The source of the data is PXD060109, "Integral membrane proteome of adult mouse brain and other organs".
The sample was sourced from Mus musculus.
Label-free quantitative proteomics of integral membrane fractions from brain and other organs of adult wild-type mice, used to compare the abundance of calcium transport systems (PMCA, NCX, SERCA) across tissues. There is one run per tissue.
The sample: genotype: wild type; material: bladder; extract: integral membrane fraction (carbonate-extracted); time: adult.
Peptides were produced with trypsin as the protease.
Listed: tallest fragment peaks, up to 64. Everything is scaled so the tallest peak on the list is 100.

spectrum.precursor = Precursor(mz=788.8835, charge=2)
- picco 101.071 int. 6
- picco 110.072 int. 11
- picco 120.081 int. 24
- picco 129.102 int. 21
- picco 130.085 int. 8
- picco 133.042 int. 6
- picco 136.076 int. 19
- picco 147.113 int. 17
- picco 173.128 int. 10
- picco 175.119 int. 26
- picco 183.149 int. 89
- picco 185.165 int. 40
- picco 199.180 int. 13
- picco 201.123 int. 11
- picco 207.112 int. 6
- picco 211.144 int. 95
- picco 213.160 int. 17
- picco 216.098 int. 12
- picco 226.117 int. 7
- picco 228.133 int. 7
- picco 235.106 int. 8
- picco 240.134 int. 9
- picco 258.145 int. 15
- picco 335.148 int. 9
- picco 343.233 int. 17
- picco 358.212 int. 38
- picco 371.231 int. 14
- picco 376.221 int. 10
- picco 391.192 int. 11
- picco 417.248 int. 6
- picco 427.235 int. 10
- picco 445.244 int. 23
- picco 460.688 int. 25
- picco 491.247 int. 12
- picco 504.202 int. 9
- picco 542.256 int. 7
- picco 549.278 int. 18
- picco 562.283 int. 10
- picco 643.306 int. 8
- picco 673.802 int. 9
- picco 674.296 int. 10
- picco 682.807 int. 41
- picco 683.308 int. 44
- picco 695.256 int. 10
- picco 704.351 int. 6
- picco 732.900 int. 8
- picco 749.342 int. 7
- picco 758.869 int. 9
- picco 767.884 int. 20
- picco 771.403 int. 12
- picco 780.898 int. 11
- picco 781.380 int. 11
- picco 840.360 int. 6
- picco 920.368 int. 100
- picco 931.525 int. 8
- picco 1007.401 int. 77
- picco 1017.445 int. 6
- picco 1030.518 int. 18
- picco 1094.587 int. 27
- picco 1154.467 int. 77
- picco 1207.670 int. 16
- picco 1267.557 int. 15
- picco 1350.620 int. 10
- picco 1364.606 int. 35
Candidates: {"VIPLFSPQC(+57.02)GE(+14.02)C(+57.02)R": 0.85}
Mods: carbamidomethylation on C9, methylation on E11 and carbamidomethylation on C12; Formula: C68H109N19O20S2; Calculated monoisotopic mass: 1575.7538 Da; Precursor error: -0.8 ppm; Intensity explained: 65%; Protein match: Alcohol dehydrogenase 1 (Adh1, P00329); Position in protein: 90-102; Species: Mus musculus; Observed mass: 1575.752 Da; Order not shown by the fragments: V1-I2, P7-Q8, C9-E11
Peak assignments:
- picco 101.071 int. 6 = Q immonium
- picco 110.072 int. 11 = ?
- picco 120.081 int. 24 = F immonium
- picco 129.102 int. 21 = ?
- picco 130.085 int. 8 = ?
- picco 133.042 int. 6 = C(cam) immonium
- picco 136.076 int. 19 = ?
- picco 147.113 int. 17 = ?
- picco 173.128 int. 10 = ?
- picco 175.119 int. 26 = y1
- picco 183.149 int. 89 = internal IP-CO
- picco 185.165 int. 40 = a2
- picco 199.180 int. 13 = ?
- picco 201.123 int. 11 = ?
- picco 207.112 int. 6 = internal FS-CO
- picco 211.144 int. 95 = internal IP
- picco 213.160 int. 17 = b2
- picco 216.098 int. 12 = ?
- picco 226.117 int. 7 = internal PQ
- picco 228.133 int. 7 = ?
- picco 235.106 int. 8 = internal FS
- picco 240.134 int. 9 = ?
- picco 258.145 int. 15 = ?
- picco 335.148 int. 9 = y2
- picco 343.233 int. 17 = ?
- picco 358.212 int. 38 = internal PLF
- picco 371.231 int. 14 = ?
- picco 376.221 int. 10 = ?
- picco 391.192 int. 11 = ?
- picco 417.248 int. 6 = ?
- picco 427.235 int. 10 = ?
- picco 445.244 int. 23 = internal PLFS
- picco 460.688 int. 25 = y7^2+
- picco 491.247 int. 12 = ?
- picco 504.202 int. 9 = y8^2+
- picco 542.256 int. 7 = ?
- picco 549.278 int. 18 = ?
- picco 562.283 int. 10 = ?
- picco 643.306 int. 8 = ?
- picco 673.802 int. 9 = y11-H2O^2+
- picco 674.296 int. 10 = y11-NH3^2+
- picco 682.807 int. 41 = y11^2+
- picco 683.308 int. 44 = y11^2+ isotope
- picco 695.256 int. 10 = y5
- picco 704.351 int. 6 = ?
- picco 732.900 int. 8 = ?
- picco 749.342 int. 7 = ?
- picco 758.869 int. 9 = ?
- picco 767.884 int. 20 = ?
- picco 771.403 int. 12 = ?
- picco 780.898 int. 11 = ?
- picco 781.380 int. 11 = ?
- picco 840.360 int. 6 = ?
- picco 920.368 int. 100 = y7
- picco 931.525 int. 8 = ?
- picco 1007.401 int. 77 = y8
- picco 1017.445 int. 6 = ?
- picco 1030.518 int. 18 = ?
- picco 1094.587 int. 27 = ?
- picco 1154.467 int. 77 = y9
- picco 1207.670 int. 16 = ?
- picco 1267.557 int. 15 = y10
- picco 1350.620 int. 10 = ?
- picco 1364.606 int. 35 = y11